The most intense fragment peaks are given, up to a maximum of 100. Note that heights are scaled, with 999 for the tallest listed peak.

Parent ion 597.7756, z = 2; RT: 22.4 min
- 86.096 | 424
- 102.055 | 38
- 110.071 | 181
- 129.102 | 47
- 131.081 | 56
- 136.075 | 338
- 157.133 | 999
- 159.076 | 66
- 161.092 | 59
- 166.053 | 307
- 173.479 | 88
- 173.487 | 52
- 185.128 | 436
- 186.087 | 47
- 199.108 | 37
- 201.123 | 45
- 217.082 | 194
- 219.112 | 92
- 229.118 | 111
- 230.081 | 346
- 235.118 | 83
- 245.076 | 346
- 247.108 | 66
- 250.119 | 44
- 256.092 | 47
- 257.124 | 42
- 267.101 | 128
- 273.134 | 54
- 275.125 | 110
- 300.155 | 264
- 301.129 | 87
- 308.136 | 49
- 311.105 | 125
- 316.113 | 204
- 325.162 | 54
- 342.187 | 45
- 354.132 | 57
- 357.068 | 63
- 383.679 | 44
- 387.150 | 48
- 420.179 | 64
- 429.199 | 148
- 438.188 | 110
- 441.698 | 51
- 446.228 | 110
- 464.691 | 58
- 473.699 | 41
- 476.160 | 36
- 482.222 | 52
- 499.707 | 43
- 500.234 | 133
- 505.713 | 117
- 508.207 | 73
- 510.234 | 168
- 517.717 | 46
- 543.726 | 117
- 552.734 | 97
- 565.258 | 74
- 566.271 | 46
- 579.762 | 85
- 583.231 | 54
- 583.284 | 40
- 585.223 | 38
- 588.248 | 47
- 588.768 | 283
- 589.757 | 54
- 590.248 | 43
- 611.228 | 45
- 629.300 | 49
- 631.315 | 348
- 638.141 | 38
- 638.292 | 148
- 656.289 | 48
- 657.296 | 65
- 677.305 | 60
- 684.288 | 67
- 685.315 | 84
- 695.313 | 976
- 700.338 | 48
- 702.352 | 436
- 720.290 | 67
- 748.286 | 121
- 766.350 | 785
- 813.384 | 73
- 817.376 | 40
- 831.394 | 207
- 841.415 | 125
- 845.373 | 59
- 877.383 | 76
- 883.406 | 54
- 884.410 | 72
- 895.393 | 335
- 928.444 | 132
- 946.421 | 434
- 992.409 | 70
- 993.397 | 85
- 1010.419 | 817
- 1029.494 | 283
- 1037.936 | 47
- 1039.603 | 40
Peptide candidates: {"ALDEAGQRSTM[Oxidation]": 0.99}
Mass error: +1.7 ppm; Intensity explained: 69%; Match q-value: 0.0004; Measured neutral mass: 1193.537 Da; Order taken from the database: A1-L2
Explained peaks:
mz,ion
166.053,y_1
267.101,y_2
354.132,y_3
510.234,y_4
638.292,y_5
695.313,y_6
766.350,y_7
383.679,y_7^2
895.393,y_8
1010.419,y_9
505.713,y_9^2
185.128,b_2
300.155,b_3
429.199,b_4
500.234,b_5
685.315,b_7
841.415,b_8
928.444,b_9
1029.494,b_10
631.315,y_6-64
677.305,y_6-18
702.352,y_7-64
831.394,y_8-64
877.383,y_8-18
946.421,y_9-64
992.409,y_9-18
993.397,y_9-17
482.222,b_5-18
157.133,a_2
588.768,parent-18^2
186.087,internal GQ
201.123,internal LD-28
217.082,internal DE-28
229.118,internal LD
245.076,internal DE
257.124,internal AGQ
316.113,internal DEA
342.187,internal GQR
86.096,imm(L/I)
102.055,imm(E)

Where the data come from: Organism(s): Homo sapiens. Sample conditions: run type: fraction series; strain: SK-N-MC expressing HLA-A*02:01; material: cells; health: Ewing sarcoma; treatment: interferon gamma; dose: 100 IU/mL; time: 24 h; extract: HLA class I peptides (bb7.2 immunoprecipitation); fraction: 10. The peptides were analyzed without enzymatic digestion. Instrument: Orbitrap Fusion, HCD.